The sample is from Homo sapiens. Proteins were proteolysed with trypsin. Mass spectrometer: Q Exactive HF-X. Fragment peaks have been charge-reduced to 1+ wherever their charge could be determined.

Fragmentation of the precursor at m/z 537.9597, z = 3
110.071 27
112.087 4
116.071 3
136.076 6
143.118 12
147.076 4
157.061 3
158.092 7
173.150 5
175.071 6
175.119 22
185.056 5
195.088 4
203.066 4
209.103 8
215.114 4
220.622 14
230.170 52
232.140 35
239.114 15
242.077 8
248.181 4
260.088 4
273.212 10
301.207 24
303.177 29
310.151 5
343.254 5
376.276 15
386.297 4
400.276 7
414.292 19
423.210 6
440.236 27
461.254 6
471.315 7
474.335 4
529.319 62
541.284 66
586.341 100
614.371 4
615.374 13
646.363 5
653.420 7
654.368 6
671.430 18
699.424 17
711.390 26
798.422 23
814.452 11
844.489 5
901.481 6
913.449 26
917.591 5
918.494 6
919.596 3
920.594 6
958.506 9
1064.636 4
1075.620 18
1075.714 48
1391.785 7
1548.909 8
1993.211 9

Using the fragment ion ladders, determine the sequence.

The uncharged mass of the precursor at m/z 537.9597 (3+) is 1610.857 Da.

y series read C-terminus first; origin at water plus a proton (19.018):
y1 175.119: +156.101 = R
y2 232.140: +57.021 = G
y3 303.177: +71.037 = A
y4 440.236: +137.059 = H
y5 541.284: +101.048 = T
y6 654.368: +113.084 = L/I
y7 711.390: +57.022 = G
y8 798.422: +87.032 = S
y9 913.449: +115.027 = perhaps D
Gap between the last y ion and the whole peptide (MH+): 698.42 = residues not identified by this step

Beginning at a proton (1.007), read the b ions from the N-terminus:
b1 301.207: +300.200 = A with the terminal +229.16
b2 414.292: +113.085 = L/I
b3 529.319: +115.027 = D
b4 586.341: +57.022 = G
b5 699.424: +113.083 = L/I
b6 814.452: +115.028 = perhaps D
b7 901.481: +87.029 = S
b8 958.506: +57.025 = G

The steps fix [TMT6plex]-ALDGL[115.028 Da]SGLTHAGR, where a mass stands for residues that they leave open. I and L are not distinguished.

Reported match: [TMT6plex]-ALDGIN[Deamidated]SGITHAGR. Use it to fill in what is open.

115.028 Da is N[Deamidated], whose residues add up to 115.027.
Whole peptide: calculated 1610.858 Da, measured 1610.857.

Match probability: 99%
Interpreted peaks:
586.341: b4
541.284: y5
529.319: b3
230.170: tag ion
232.140: y2
303.177: y3
110.071: Imm-H
440.236: y4
913.449: y9
711.390: y7
301.207: b1
798.422: y8
175.119: y1
414.292: b2
671.430: a5
699.424: b5
239.114: internal TH
220.622: y4 2+
814.452: b6
273.212: a1
958.506: b8
209.103: internal HA
242.077: internal N[Deamidated]SG-H2O
158.092: y1-NH3
175.071: internal N[Deamidated]S-CO
901.481: b7
423.210: y4-NH3
654.368: y6
310.151: internal THA
185.056: internal N[Deamidated]S-H2O
112.087: Imm-R-NH3
260.088: internal N[Deamidated]SG
386.297: a2
215.114: y2-NH3
203.066: internal N[Deamidated]S